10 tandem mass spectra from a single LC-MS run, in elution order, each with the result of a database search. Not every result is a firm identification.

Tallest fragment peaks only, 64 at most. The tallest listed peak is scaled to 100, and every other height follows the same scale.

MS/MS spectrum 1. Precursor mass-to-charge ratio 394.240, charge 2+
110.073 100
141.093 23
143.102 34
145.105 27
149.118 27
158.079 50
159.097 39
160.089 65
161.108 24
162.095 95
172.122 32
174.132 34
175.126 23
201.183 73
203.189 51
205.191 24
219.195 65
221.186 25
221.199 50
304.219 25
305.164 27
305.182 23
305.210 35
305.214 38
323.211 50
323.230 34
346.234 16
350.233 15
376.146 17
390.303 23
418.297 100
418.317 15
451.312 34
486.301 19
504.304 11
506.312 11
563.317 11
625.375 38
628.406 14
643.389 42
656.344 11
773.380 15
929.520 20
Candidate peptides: unidentified

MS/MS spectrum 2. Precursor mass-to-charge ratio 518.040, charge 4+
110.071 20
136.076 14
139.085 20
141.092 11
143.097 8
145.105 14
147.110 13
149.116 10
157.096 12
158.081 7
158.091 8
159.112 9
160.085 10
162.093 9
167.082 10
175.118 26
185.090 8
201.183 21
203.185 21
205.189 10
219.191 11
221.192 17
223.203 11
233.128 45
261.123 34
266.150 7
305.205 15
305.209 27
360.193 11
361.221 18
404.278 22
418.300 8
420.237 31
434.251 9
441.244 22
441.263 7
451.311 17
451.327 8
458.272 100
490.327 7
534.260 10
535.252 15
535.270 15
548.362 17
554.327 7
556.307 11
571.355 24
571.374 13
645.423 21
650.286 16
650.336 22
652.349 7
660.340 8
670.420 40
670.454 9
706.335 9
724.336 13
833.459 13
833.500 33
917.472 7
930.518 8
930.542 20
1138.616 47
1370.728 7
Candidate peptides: none found
Several fragments fit a peptide of similar m/z: [iTRAQ8plex]-DDNGK[iTRAQ8plex]PYVLPSVR, 4+, precursor 517.79. Ions: y_1 175.118, y_3 361.221, y_4 458.272, b_2 535.270, y_5 571.355, y_6 670.420, b_4 706.335, y_8 930.542

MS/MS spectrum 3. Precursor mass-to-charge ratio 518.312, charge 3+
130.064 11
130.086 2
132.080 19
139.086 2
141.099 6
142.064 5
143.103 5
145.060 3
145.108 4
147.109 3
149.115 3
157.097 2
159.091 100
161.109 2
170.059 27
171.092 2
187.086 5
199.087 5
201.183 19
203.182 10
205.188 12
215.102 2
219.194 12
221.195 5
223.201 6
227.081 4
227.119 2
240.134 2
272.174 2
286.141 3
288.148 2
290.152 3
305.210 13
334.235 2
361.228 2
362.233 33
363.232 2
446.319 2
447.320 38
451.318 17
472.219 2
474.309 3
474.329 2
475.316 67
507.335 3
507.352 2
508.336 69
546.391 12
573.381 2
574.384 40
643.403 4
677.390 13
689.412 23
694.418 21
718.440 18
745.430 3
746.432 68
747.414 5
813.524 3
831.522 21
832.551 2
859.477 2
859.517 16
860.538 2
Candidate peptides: unassigned

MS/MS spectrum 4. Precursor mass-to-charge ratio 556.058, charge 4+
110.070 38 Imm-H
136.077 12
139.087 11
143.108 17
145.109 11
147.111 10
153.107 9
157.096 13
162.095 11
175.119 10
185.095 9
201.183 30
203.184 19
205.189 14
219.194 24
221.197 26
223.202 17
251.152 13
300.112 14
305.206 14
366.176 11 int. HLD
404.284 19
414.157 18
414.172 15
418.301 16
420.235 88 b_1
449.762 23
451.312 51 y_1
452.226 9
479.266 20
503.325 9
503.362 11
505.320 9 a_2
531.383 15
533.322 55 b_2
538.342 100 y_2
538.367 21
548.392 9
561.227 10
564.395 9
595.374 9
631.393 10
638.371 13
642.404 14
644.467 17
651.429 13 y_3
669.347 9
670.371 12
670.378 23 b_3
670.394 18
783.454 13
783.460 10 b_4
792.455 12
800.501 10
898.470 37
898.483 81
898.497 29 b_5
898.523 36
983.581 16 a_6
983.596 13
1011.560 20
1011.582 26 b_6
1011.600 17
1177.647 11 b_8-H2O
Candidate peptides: {"[iTRAQ8plex]-DIHLDLPSNNFISK[iTRAQ8plex]": "90%"}
Share of listed intensity explained: 37%
Source protein: SON DNA and RNA binding protein (SON, A0ABI7YXJ5)
Protein positions: 1672-1685

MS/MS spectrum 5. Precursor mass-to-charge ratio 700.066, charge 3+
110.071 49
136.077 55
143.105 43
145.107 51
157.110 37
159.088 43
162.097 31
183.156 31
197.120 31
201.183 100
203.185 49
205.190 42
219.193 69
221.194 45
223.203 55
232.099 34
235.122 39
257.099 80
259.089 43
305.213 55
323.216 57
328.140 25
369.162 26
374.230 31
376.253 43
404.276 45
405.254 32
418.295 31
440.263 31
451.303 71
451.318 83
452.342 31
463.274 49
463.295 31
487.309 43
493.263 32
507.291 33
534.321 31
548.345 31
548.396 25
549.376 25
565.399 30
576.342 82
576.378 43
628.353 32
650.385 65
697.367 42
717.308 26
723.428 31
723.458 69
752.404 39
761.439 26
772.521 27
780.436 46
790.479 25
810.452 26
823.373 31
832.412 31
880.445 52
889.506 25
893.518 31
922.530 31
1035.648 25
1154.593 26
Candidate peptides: not identified

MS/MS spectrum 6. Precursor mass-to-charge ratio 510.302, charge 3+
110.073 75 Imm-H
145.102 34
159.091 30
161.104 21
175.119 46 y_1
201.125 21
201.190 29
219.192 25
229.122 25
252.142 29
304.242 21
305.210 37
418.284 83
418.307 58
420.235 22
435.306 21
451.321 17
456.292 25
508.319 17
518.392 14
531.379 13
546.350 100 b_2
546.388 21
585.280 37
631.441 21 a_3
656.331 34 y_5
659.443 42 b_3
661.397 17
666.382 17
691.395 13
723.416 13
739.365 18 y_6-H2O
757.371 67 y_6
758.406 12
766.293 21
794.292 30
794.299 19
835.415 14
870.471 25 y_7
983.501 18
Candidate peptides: {"[iTRAQ8plex]-LQILTALC[Carbamidomethyl]HR": "70%", "another sequence or form": "30%"}

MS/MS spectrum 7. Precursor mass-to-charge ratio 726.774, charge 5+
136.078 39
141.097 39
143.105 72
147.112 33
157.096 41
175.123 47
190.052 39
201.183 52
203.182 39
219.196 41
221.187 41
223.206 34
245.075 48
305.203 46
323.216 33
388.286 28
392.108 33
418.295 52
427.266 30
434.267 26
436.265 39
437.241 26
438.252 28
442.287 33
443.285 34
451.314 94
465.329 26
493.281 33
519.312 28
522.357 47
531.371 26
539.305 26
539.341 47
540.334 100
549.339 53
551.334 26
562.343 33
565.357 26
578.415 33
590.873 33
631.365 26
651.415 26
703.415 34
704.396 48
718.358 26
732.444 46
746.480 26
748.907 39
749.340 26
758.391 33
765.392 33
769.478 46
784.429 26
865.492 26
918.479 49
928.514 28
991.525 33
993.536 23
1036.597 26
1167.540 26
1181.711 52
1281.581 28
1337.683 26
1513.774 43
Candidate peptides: unidentified

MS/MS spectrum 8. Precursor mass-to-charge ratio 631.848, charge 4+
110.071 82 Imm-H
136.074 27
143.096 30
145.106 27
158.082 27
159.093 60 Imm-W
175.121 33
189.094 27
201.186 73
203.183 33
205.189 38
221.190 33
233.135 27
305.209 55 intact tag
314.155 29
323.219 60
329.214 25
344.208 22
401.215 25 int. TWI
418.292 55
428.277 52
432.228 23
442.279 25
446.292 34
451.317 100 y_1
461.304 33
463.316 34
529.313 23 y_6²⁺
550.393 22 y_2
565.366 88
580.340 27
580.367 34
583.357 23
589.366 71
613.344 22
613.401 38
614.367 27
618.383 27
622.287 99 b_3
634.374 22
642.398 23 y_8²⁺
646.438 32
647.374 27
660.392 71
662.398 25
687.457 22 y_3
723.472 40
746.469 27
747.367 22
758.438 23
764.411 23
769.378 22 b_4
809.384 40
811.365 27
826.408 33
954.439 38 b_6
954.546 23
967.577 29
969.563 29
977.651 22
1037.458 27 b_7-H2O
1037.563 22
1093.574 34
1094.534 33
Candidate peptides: {"[iTRAQ8plex]-SDDFGQTWILIQEHVK[iTRAQ8plex]": "60%", "another sequence or form": "40%"}

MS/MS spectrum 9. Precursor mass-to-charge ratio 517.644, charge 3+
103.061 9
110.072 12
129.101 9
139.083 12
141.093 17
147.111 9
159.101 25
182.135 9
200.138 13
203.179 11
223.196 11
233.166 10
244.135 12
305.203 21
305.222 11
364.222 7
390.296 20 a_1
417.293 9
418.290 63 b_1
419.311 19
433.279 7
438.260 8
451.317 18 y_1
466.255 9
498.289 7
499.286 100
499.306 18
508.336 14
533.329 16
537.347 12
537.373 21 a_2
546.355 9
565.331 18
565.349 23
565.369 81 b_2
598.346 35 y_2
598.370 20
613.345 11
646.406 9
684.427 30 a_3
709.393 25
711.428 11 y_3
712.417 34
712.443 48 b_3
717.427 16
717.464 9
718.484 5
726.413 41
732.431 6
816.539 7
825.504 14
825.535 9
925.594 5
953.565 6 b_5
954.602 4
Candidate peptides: {"[iTRAQ8plex]-IFFQIM[Oxidation]K[iTRAQ8plex]": "85%", "another sequence or form": "15%"}
Share of listed intensity explained: 33%
Source protein: MIF4G domain-containing protein (PAIP1, A0ABI7ZJK7)
Protein positions: 372-378

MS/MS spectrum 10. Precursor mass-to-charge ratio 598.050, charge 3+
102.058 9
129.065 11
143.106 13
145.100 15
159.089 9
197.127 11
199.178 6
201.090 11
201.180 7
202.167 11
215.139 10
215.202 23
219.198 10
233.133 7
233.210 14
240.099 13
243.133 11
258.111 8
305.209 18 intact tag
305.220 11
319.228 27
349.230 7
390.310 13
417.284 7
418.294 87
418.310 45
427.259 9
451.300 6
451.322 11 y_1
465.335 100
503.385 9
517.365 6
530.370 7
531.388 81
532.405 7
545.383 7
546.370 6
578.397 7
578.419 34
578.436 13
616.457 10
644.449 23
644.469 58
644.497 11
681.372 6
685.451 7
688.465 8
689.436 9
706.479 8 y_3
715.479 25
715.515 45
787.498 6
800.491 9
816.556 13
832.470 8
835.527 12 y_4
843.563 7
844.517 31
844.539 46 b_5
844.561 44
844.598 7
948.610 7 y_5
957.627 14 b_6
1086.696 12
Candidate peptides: {"[iTRAQ8plex]-AILLELERVK[iTRAQ8plex]": "35%", "another sequence or form": "65%"}

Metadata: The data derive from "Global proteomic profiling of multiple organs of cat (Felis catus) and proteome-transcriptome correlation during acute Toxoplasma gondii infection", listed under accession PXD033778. Sample: Felis catus. Protein cleavage by trypsin. These spectra were measured on TripleTOF 5600.